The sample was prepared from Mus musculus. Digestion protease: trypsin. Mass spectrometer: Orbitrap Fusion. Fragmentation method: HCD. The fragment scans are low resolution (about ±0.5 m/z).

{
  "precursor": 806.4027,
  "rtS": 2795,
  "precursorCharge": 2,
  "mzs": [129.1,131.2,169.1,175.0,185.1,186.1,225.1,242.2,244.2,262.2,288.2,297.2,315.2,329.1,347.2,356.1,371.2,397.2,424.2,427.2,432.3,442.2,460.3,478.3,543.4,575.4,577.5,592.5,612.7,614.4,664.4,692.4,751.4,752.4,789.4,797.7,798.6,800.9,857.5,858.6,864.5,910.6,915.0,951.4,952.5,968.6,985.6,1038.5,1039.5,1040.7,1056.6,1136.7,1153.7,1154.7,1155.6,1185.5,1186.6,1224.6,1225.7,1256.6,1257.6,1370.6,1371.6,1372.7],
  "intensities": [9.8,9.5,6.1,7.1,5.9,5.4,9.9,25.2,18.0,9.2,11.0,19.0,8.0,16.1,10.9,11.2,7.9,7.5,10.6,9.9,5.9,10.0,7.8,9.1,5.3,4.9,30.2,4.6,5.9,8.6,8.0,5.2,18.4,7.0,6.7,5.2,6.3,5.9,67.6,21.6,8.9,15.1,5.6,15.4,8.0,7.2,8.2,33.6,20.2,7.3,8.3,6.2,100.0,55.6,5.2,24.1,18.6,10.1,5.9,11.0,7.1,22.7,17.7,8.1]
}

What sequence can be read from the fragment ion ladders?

A precursor at m/z 806.4027 with charge 2+ means a neutral mass of 1610.791 Da.

From a start of water plus a proton (19.018), the y ions read from the C-terminal end:
y1 175.0: +156.0 = R
y 478.3: +303.3 = a gap that could be F + R, or M(+15.99) + R
y 577.5: +99.2 = V
y 664.4: +86.9 = S
y 751.4: +87.0 = S
y 864.5: +113.1 = L/I
y 951.4: +86.9 = S
y 1038.5: +87.1 = S
y 1185.5: +147.0 = F
y 1256.6: +71.1 = A
y 1370.6: +114.0 = N
From the final y ion to the full peptide (MH+): 241.2 = a gap that could be K/Q + L/I

b ladder, starting at 1.007 for a proton, read from the N-terminus:
b2 242.2: +241.2 = a gap that could be K/Q + L/I
b3 356.1: +113.9 = N
b4 427.2: +71.1 = A

That gives [gap 241.2]NAFSSLSSV[gap 303.3]R; these steps do not settle the rest. Mass does not tell L from I, so L stands for either.

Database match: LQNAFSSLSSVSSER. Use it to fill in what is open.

- LQ: calculated 241.143, observed 241.2
- SSE: calculated 303.107, observed 303.3
Its calculated mass is 1610.790 Da, and the precursor gives 1610.791.

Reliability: 99%
Marked peaks: 175.0 -> y_1, 478.3 -> y_4, 577.5 -> y_5, 664.4 -> y_6, 751.4 -> y_7, 864.5 -> y_8, 951.4 -> y_9, 1038.5 -> y_10, 1185.5 -> y_11, 1256.6 -> y_12, 1370.6 -> y_13, 242.2 -> b_2, 356.1 -> b_3, 427.2 -> b_4, 460.3 -> y_4-H2O, 225.1 -> b_2-NH3, 752.4 -> y_7 iso1, 952.5 -> y_9 iso1, 1039.5 -> y_10 iso1, 1186.6 -> y_11 iso1, 1257.6 -> y_12 iso1, 1371.6 -> y_13 iso1